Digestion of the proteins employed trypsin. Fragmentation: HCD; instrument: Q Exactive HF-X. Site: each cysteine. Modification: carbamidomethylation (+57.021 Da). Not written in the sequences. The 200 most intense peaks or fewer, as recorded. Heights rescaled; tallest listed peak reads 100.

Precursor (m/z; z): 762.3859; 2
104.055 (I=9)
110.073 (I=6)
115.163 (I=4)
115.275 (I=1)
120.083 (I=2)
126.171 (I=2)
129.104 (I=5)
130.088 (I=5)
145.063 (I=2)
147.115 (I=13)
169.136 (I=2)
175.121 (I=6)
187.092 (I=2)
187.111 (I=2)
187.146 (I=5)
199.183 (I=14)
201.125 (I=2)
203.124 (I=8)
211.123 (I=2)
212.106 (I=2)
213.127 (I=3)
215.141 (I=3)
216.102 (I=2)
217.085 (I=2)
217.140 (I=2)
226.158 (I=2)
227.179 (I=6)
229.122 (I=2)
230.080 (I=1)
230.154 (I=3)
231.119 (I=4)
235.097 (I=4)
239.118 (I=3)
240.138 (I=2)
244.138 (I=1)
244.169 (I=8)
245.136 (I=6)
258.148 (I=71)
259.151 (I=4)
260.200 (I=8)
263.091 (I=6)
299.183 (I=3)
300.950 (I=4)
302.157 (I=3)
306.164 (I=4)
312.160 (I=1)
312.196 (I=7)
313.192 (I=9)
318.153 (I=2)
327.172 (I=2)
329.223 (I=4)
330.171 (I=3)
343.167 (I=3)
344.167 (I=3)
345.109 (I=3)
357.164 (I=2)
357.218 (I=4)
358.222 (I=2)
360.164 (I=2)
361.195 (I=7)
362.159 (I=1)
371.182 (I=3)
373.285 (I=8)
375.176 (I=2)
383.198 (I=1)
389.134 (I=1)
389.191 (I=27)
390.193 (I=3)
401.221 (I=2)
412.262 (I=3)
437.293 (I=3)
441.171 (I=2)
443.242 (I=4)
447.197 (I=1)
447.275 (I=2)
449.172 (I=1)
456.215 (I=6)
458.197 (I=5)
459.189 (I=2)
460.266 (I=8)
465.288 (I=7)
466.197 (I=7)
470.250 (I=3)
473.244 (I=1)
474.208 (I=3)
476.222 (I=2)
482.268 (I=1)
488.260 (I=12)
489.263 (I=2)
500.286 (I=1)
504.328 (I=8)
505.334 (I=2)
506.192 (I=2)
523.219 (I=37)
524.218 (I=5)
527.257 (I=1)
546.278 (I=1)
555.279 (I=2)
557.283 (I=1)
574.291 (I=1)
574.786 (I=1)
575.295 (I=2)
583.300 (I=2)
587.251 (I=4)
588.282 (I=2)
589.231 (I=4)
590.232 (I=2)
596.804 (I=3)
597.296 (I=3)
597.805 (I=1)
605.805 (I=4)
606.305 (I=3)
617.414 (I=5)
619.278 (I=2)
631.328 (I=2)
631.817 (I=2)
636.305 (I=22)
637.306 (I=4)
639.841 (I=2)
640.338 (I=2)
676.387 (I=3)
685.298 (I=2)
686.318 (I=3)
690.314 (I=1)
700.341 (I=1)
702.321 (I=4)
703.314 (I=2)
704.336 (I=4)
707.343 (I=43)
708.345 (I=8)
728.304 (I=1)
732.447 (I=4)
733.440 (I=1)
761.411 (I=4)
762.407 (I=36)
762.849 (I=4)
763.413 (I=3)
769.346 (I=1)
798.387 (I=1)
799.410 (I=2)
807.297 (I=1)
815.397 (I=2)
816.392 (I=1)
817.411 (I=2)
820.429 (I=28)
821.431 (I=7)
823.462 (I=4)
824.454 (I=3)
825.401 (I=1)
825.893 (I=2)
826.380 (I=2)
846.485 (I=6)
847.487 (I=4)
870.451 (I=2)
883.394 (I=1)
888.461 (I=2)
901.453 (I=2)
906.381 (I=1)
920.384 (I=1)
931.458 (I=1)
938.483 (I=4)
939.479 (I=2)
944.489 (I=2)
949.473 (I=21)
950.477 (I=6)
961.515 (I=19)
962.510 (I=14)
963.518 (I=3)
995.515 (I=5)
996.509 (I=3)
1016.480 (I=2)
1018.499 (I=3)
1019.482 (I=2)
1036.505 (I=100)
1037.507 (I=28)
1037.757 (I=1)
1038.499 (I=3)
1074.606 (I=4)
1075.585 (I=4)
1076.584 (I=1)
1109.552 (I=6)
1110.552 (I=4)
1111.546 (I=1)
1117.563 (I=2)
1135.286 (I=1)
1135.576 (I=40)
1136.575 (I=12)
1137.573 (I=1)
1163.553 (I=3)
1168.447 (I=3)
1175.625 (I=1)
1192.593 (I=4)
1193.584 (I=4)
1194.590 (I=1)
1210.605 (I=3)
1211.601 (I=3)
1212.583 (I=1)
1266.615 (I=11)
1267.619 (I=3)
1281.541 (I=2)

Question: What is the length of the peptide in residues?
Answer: The peptide has 14 residues.

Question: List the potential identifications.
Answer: SGLMVSEIALGCMR (prob. 99%)

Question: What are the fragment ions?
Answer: 175.121 (y(1)) | 306.164 (y(2)) | 466.197 (y(3)) | 523.219 (y(4)) | 636.305 (y(5)) | 707.343 (y(6)) | 820.429 (y(7)) | 949.473 (y(8)) | 1036.505 (y(9)) | 1135.576 (y(10)) | 1266.615 (y(11)) | 145.063 (b(2)) | 258.148 (b(3)) | 389.191 (b(4)) | 488.260 (b(5)) | 575.295 (b(6)) | 704.336 (b(7)) | 888.461 (b(9)) | 449.172 (y(3)-NH3) | 506.192 (y(4)-NH3) | 619.278 (y(5)-NH3) | 690.314 (y(6)-NH3) | 931.458 (y(8)-H2O) | 1018.499 (y(9)-H2O) | 1019.482 (y(9)-NH3) | 1117.563 (y(10)-H2O) | 240.138 (b(3)-H2O) | 371.182 (b(4)-H2O) | 470.250 (b(5)-H2O) | 557.283 (b(6)-H2O) | 799.410 (b(8)-H2O) | 870.451 (b(9)-H2O) | 230.154 (a(3)) | 361.195 (a(4)) | 460.266 (a(5)) | 187.111 (int VS) | 203.124 (int MV-CO) | 217.085 (int SE) | 217.140 (int LM-CO) | 231.119 (int MV) | 245.136 (int LM) | 302.157 (int GLM) | 312.160 (int SEI-H2O) | 318.153 (int MVS) | 330.171 (int SEI) | 447.197 (int MVSE) | 104.055 (imm(M)) | 259.151 (b(3) M+1) | 390.193 (b(4) M+1) | 489.263 (b(5) M+1) | 524.218 (y(4) M+1) | 637.306 (y(5) M+1) | 708.345 (y(6) M+1) | 821.431 (y(7) M+1) | 950.477 (y(8) M+1) | 1037.507 (y(9) M+1) | 1136.575 (y(10) M+1) | 1137.573 (y(10) M+2) | 1267.619 (y(11) M+1)
Likely co-fragmented peptide: IITHPNFNGNTLDNDIMLIK, charge 3, m/z 761.74; its peaks: 147.115 (y(1)) | 227.179 (b(2)) | 260.200 (y(2)) | 373.285 (y(3)) | 465.288 (b(4)) | 504.328 (y(4)) | 617.414 (y(5)) | 676.387 (b(6)) | 732.447 (y(6)) | 823.462 (b(7)) | 846.485 (y(7)) | 961.515 (y(8)) | 1074.606 (y(9))